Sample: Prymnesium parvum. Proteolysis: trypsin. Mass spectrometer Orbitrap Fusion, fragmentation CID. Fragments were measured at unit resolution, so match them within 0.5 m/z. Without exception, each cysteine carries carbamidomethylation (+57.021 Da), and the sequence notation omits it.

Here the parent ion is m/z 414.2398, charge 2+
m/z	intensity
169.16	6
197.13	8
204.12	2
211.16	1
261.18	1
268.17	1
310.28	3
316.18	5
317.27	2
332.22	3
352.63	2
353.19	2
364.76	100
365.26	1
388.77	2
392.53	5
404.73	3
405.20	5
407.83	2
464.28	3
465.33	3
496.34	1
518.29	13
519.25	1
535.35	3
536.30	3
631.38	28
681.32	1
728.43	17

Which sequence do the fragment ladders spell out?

The precursor, m/z 414.2398 with charge state 2+, has neutral mass 826.465 Da.

The y ions, taken from the C-terminus, build up from water plus a proton (19.018):
y2 204.12: +185.10 = perhaps A + N, or G + K/Q (order unknown)
y3 261.18: +57.06 = G
y4 332.22: +71.04 = A
y5 518.29: +186.07 = W
y6 631.38: +113.09 = L/I
y7 728.43: +97.05 = P
Intact peptide (MH+) less the final y ion: 99.04 = V

Start at 1.007 (a proton) and follow the b series from the N-terminus:
b2 197.13: +196.12 = perhaps P + V (order unknown)
b3 310.28: +113.15 = L/I
b4 496.34: +186.06 = W
b? 681.32: +184.98 = perhaps A + N, or G + K/Q (order unknown)
From the last b ion up to MH+ less water: 128.14 = K/Q

b 681.32 plus y 204.12 differs from the neutral mass plus two protons by 56.96 = G

VPIWAGGK is the matched peptide, and its calculated mass is 826.470 Da. The steps do not tell L from I or K from Q, so the letters chosen there are not shown by the ladders.

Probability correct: 0.99
Identified fragments: 169.16 is a2, 197.13 is b2, 204.12 is y2, 261.18 is y3, 310.28 is b3, 316.18 is y6++, 332.22 is y4, 364.76 is y7++, 496.34 is b4, 518.29 is y5, 519.25 is y5 isotope, 631.38 is y6, 681.32 is b7, 728.43 is y7